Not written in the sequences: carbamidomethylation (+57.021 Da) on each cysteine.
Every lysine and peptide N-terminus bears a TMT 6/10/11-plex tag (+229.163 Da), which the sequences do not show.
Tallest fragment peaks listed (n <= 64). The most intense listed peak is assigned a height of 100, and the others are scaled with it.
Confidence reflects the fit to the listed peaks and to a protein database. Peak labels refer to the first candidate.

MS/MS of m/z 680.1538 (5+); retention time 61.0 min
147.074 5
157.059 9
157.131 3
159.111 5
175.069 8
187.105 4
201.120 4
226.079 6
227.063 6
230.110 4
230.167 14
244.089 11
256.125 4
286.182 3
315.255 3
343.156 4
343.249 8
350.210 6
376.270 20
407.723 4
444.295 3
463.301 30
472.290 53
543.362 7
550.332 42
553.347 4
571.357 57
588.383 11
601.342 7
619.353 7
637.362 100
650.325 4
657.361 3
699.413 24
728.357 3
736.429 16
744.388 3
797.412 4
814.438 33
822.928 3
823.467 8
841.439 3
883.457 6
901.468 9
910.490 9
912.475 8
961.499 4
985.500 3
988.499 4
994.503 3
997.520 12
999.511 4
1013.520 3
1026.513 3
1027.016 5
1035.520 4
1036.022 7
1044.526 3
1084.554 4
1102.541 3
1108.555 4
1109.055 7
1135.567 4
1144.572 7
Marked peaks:
ion	m/z
y1	376.270
y2	463.301
y3	550.332
y4	637.362
y5	736.429
y6	823.467
y7	910.490
y8	997.520
b1	343.249
b2	472.290
b3	571.357
b4	699.413
b5	814.438
b6	901.468
b7	988.499
b9	1102.541
b14^2	822.928
b19^2	1044.526
b20^2	1108.555
y4-18	619.353
b3-18	553.347
b5-17	797.412
b6-18	883.457
b19-18^2	1035.520
b19-17^2	1036.022
b21-17^2	1135.567
a1	315.255
a2	444.295
a3	543.362
int(SS-28)	147.074
int(SS-18)	157.059
int(SV-28)	159.111
int(SS)	175.069
int(SV)	187.105
int(LS)	201.120
int(TQ)	230.110
int(QD)	244.089
int(PSA)	256.125
int(VQD)	343.156
whole tag	230.167
b20^2 iso1	1109.055
Assignment: IEVQDSSGGTTALRPSASTQALSSSVSSSK (0.99)
Elemental formula: C135[13C]8H244N38[15N]2O54 | Calculated mass: 3395.7786 Da | Matched intensity: 84% | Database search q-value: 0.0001 | Source protein: DNA damage-binding protein 1 (Ddb1, Q3U1J4) | Protein positions: 740-769 | Neutral mass: 3395.733 Da | Order not shown by the fragments: T10-R14, P15-T19, A21-L22

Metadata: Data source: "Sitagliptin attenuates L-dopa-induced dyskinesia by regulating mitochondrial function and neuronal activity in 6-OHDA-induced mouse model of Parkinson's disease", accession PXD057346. The sample originates from Mus musculus. Conditions of this sample: run type: fraction series; material: striatum; mixed conditions: vehicle + L-dopa and sitagliptin + L-dopa; fraction: fraction 01. Proteins were cut into peptides with trypsin. Which instrument and fragmentation? Orbitrap Exploris 240 and HCD.